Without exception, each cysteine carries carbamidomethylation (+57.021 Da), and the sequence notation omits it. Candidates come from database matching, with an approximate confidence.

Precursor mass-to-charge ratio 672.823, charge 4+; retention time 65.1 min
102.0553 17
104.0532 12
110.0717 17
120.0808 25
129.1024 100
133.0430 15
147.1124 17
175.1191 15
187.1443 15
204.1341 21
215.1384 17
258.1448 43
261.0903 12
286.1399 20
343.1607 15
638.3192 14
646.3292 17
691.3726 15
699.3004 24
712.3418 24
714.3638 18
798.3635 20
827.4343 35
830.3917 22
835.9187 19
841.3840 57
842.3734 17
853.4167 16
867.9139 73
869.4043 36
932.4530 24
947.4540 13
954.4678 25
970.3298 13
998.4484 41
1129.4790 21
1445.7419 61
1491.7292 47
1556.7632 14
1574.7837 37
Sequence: VVHDNFEICEGLM[Oxidation]TTVHAATATQK, probability 90%
Modified residues: oxidation on M13
Chemical formula: C114H182N32O39S2
Matched intensity: 57%
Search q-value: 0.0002
Protein match: Glyceraldehyde-3-phosphate dehydrogenase (Gapdh3, Q7JY07)
Protein positions: 161-184
Taxon: Drosophila melanogaster
Precursor neutral mass: 2687.263 Da
Residues whose order the peaks leave open: V1-F6, G11-L12, M13-V16, H17-Q23
What each peak is: {"147.1124": "y1 +K", "827.4343": "y8", "638.3192": "y12(2+)", "1445.7419": "y14 +GL", "1574.7837": "y15 +E", "867.9139": "y16(2+) +C", "712.3418": "b6", "841.3840": "b7 +E", "954.4678": "b8 +I", "129.1024": "y1-H2O", "258.1448": "y2-NH3", "714.3638": "y14-H2O(2+)", "1556.7632": "y15-H2O", "102.0553": "Imm-E", "104.0532": "Imm-M", "110.0717": "Imm-H", "120.0808": "Imm-F", "133.0430": "Imm-C(cam)"}

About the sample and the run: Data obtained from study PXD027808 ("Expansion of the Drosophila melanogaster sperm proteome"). Sample species: Drosophila melanogaster. Conditions of this sample: strain: w1118; material: sperm from seminal vesicles; time: 7 days old; medium: cornmeal medium. The digestion used trypsin. Instrument for these spectra: Q Exactive.